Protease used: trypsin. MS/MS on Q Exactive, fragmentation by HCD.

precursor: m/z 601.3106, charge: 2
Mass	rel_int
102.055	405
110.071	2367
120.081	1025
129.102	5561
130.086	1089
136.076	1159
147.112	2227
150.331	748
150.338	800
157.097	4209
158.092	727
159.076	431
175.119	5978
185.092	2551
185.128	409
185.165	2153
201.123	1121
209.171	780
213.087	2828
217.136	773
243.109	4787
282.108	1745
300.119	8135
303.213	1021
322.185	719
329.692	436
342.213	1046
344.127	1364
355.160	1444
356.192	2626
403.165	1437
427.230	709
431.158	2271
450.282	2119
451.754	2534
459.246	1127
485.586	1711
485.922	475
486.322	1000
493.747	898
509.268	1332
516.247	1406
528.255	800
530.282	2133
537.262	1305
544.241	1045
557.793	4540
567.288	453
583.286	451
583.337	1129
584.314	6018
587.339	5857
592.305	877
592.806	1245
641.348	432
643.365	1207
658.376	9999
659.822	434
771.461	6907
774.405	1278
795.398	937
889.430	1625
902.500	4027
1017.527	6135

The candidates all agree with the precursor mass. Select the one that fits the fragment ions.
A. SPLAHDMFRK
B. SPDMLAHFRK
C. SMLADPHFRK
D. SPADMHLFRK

Select B (SPDMLAHFRK).

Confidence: confident
Labelled peaks: 110.071 imm. H, 120.081 imm. F, 129.102 y1-H2O, 130.086 y1-NH3, 147.112 y1, 157.097 a2, 185.092 b2, 185.128 int(LA), 213.087 int(PD), 282.108 b3-H2O, 300.119 b3, 303.213 y2, 322.185 int(LAH), 329.692 y5²⁺, 344.127 int(PDM), 403.165 a4, 431.158 b4, 450.282 y3, 451.754 y7²⁺, 509.268 y8²⁺, 516.247 a5, 528.255 b9²⁺, 544.241 b5, 557.793 y9²⁺, 587.339 y4, 592.305 precursor-H2O²⁺, 592.806 precursor-H2O²⁺ iso1, 641.348 y5-NH3, 658.376 y5, 771.461 y6, 902.500 y7, 1017.527 y8